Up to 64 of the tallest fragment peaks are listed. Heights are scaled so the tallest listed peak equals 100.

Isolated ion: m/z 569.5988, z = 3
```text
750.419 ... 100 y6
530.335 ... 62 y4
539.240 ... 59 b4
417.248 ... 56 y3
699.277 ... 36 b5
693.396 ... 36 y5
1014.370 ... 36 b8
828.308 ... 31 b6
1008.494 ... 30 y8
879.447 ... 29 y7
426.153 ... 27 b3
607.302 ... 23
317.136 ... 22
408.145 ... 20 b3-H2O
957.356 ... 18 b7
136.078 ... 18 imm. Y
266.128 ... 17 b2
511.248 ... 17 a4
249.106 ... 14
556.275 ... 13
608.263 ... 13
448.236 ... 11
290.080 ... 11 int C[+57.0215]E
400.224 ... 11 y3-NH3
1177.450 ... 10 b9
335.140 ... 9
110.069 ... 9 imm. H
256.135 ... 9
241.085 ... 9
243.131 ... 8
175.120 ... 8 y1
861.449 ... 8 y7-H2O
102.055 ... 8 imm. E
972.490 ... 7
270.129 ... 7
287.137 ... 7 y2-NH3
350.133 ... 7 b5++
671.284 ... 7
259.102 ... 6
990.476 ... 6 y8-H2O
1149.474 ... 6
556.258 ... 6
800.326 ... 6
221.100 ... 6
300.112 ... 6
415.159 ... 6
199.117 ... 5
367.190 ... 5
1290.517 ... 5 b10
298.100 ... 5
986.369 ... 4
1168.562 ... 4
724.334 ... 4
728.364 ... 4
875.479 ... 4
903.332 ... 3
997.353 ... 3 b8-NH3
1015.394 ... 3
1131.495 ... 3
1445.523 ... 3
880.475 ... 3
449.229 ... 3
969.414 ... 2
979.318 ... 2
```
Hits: {"HQC[+57.0215]LC[+57.0215]EEGYILER": "high"}
Mods: carbamidomethylation on C3 and carbamidomethylation on C5
Chemical formula: C71H111N21O24S2
Calculated monoisotopic mass: 1705.7552 Da
Error: +11.3 ppm
Matched intensity: 73%
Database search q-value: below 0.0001
Source protein: Low-density lipoprotein receptor-related protein 2 (Lrp2, A2ARV4)
Residues: 368-380
Stretches of unproven order: H1-Q2, L11-E12

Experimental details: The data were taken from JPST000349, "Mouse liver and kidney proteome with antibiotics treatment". Organism of origin: Mus musculus. Conditions of this sample: material: kidney. The proteins underwent trypsin digestion. The instrument used was TripleTOF 5600.